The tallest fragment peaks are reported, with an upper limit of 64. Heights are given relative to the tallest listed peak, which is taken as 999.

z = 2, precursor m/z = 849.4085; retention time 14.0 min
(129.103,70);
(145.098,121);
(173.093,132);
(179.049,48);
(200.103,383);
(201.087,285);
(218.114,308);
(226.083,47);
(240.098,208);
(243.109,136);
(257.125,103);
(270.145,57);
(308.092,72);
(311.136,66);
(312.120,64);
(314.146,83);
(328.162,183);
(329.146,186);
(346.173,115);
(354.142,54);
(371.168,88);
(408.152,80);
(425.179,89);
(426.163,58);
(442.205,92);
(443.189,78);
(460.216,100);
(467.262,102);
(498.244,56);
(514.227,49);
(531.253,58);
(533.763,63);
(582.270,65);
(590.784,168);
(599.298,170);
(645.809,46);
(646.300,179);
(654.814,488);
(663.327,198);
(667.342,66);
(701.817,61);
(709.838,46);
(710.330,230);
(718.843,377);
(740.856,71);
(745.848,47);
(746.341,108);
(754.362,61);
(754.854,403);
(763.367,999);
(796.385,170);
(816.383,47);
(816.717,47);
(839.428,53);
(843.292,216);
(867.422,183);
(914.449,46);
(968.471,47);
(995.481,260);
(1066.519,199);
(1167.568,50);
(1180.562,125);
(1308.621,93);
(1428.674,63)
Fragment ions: 218.114 [y2] | 346.173 [y3] | 460.216 [y4] | 531.253 [y5] | 1428.674 [y14] | 763.367 [y15 2+] | 173.093 [b2] | 270.145 [b3] | 839.428 [b9] | 968.471 [b10] | 1167.568 [b12] | 740.856 [b15 2+] | 200.103 [y2-H2O] | 201.087 [y2-NH3] | 328.162 [y3-H2O] | 329.146 [y3-NH3] | 442.205 [y4-H2O] | 443.189 [y4-NH3] | 514.227 [y5-NH3] | 754.362 [y15-H2O 2+] | 754.854 [y15-NH3 2+] | 145.098 [a2] | 314.146 [int. QAN] | 371.168 [int. NQQ] | 467.262 [int. PPGSK]
Peptide: TAPPGSKEAEAQANQQA (99%)
Mods: none
Monoisotopic mass: 1696.8016 Da
Bond coverage: 8 of 16
Protein: Adapter Sh3bgrl (Sh3bgrl, Q9JJU8)
Observed mass: 1696.802 Da
Order not fixed by the main ion series: T1-A2, P4-A9, A11-Q12, Q16-A17

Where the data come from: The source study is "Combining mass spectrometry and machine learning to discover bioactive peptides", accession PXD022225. Species of origin: Mus musculus. Sample conditions: material: liver; strain: C57BL/KS; genotype: Lepr db/+; health: lean control; time: age 15 weeks. No protease step here; the peptides were measured undigested. Dissociation method: HCD.